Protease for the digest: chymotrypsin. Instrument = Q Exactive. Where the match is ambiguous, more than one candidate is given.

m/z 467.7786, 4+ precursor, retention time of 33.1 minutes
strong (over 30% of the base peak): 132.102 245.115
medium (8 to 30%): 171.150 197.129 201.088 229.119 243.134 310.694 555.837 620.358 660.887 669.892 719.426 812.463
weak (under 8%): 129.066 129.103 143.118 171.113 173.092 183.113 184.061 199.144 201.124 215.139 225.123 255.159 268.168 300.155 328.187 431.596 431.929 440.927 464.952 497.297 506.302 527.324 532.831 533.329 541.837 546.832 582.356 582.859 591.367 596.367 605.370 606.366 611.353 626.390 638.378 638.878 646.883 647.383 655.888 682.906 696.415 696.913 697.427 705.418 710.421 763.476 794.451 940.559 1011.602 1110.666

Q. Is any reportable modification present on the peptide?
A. The answer is no.

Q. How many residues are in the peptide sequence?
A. Peptide length = 17 residues.

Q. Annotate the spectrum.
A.
m/z 132.102: y1 +L
m/z 243.134: b2 +EI
m/z 812.463: b7
m/z 940.559: b8 +K
m/z 1011.602: b9 +A
m/z 506.302: b9²⁺
m/z 1110.666: b10 +V
m/z 555.837: b10²⁺
m/z 620.358: b11²⁺ +E
m/z 669.892: b12²⁺ +V
m/z 719.426: b13²⁺ +V
m/z 225.123: b2-H2O
m/z 794.451: b7-H2O
m/z 497.297: b9-H2O²⁺
m/z 546.832: b10-H2O²⁺
m/z 611.353: b11-H2O²⁺
m/z 660.887: b12-H2O²⁺
m/z 710.421: b13-H2O²⁺
m/z 215.139: a2
m/z 300.155: AVE internal
m/z 328.187: VEV internal

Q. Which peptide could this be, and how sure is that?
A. EIKRGIDKAVEVVVAEL
Confidence in the match: 99%
Other candidates: n/a

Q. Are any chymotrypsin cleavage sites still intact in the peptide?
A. Zero.

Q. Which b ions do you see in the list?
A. b2, b7, b8, b9, b10, b11, b12 and b13.